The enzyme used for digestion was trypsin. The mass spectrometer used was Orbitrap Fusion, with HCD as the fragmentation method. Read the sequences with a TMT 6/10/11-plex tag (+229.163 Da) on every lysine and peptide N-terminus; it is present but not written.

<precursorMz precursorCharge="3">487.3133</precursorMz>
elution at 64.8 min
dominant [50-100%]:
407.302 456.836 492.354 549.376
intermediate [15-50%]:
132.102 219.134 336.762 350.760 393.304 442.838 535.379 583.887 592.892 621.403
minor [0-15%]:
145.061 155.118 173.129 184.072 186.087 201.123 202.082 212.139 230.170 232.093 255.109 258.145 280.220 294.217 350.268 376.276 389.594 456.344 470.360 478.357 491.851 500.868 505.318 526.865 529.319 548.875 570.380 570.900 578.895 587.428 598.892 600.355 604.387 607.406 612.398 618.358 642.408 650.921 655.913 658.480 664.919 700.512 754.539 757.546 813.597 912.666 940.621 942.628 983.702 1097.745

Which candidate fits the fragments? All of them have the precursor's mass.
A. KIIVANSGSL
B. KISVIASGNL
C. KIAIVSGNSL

A fits best. Tally of matched b and y ions: 17 for A, 6 for B and 10 for C.

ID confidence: 99%
Assigned peaks: 132.10 y1, 145.06 int(SG), 184.07 int(NS-H2O), 186.09 int(AN), 201.12 y2-H2O, 202.08 int(NS), 219.13 y2, 230.17 intact tag, 232.09 int(SGS), 258.15 y3-H2O, 294.22 b1 2+, 350.76 b2 2+, 407.30 b3 2+, 456.84 b4 2+, 492.35 b5 2+, 549.38 b6 2+, 583.89 b7-H2O 2+, 587.43 b1, 592.89 b7 2+, 612.40 b8-H2O 2+, 621.40 b8 2+, 655.91 b9-H2O 2+, 664.92 b9 2+, 700.51 b2, 813.60 b3, 912.67 b4, 983.70 b5, 1097.75 b6